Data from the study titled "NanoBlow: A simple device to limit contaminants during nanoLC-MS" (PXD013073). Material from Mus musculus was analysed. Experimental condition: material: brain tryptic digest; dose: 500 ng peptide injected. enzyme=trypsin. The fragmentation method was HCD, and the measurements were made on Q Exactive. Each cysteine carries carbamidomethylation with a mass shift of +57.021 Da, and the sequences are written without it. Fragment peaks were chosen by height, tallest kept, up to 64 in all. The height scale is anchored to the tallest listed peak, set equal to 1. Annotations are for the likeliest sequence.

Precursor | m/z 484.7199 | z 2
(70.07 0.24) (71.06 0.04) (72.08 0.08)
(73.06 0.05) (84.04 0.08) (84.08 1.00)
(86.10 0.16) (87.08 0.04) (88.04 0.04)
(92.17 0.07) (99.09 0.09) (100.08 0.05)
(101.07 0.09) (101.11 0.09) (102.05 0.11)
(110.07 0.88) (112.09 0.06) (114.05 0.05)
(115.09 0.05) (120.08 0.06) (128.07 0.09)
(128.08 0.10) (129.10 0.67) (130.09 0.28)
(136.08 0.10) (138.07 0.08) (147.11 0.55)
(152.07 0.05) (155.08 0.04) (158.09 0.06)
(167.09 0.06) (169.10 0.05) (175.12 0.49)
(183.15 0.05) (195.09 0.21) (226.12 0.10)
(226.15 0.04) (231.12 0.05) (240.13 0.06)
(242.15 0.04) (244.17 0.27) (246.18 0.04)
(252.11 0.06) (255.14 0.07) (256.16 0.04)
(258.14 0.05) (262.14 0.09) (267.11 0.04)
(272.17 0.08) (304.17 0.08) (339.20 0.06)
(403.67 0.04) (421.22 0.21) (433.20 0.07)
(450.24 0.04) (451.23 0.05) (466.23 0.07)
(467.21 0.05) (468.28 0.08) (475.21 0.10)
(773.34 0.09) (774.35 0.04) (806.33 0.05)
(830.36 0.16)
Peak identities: y1 175.12 | y2 304.17 | y3 433.20 | y7 773.34 | y8 830.36 | b2 195.09 | b3 252.11 | y1-NH3 158.09 | a2 167.09 | precursor-H2O(2+) 475.21 | internal GPA 226.12 | immonium P 70.07 | immonium E-H2O 84.04 | immonium D 88.04 | immonium E 102.05 | immonium H 110.07 | immonium R-NH3 112.09
Call: HGGPADEER picked at isotope +1 - 0.80 / HGGFEHER - 0.15
More than one peptide fits the precursor and some of the fragments.
Neutral mass: 967.425 Da (M+1 peak)